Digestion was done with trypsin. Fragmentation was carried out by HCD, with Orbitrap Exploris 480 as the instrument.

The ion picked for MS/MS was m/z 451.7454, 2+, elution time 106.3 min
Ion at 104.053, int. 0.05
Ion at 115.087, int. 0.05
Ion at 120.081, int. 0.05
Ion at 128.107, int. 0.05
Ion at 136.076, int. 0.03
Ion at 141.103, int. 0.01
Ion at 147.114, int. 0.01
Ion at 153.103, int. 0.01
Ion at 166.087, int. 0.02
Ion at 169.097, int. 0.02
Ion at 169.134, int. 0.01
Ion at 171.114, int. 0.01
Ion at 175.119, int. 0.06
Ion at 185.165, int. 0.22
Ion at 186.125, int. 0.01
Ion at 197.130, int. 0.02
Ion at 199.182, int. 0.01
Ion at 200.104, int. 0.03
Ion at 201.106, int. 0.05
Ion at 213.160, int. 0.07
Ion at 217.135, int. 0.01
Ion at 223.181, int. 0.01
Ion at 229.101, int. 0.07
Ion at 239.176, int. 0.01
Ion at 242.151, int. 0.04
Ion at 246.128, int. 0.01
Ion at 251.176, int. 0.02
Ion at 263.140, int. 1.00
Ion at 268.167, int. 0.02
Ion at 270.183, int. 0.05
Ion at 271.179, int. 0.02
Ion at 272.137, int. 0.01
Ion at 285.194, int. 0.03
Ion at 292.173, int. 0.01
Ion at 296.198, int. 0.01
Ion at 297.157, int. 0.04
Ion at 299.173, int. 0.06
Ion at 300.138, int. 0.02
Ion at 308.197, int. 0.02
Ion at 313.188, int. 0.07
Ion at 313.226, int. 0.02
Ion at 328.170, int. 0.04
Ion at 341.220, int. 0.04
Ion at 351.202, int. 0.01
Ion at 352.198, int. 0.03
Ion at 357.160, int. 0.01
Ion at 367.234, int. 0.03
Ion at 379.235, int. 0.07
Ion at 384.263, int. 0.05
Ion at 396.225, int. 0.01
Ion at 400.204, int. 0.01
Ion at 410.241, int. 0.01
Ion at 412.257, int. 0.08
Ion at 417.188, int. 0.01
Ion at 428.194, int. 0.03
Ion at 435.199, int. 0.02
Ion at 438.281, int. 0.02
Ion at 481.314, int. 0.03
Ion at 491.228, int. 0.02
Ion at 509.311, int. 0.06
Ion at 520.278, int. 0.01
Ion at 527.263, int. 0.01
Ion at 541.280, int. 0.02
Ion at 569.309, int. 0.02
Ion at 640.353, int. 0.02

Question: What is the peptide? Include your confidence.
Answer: VLGAAPMPF
Match probability: 0.99
Other candidates: none in contention

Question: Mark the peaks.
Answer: Imm-M (104.053); Imm-F (120.081); internal-AP-CO (141.103); y1 (166.087); internal-AP (169.097); internal-LG (171.114); a2 (185.165); internal-GAA (200.104); internal-PM-CO (201.106); b2 (213.160); internal-PM (229.101); internal-LGA (242.151); y2 (263.140); b3 (270.183); internal-GAAP (297.157); internal-APM (300.138); internal-LGAA (313.188); a4 (313.226); b4 (341.220); a5 (384.263); b5 (412.257); a6 (481.314); b6 (509.311); b7 (640.353)

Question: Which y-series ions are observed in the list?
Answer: y1 and y2.

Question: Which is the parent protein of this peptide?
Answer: Sex-specific storage-protein 2 (SP2, P20613), residues 397 to 405; number of other genes with the same peptide: 1.

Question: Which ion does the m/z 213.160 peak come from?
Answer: The signal at m/z 213.160 is annotated b2: the first 2 residues (VL), charge 1+.

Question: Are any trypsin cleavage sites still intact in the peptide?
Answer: No missed sites.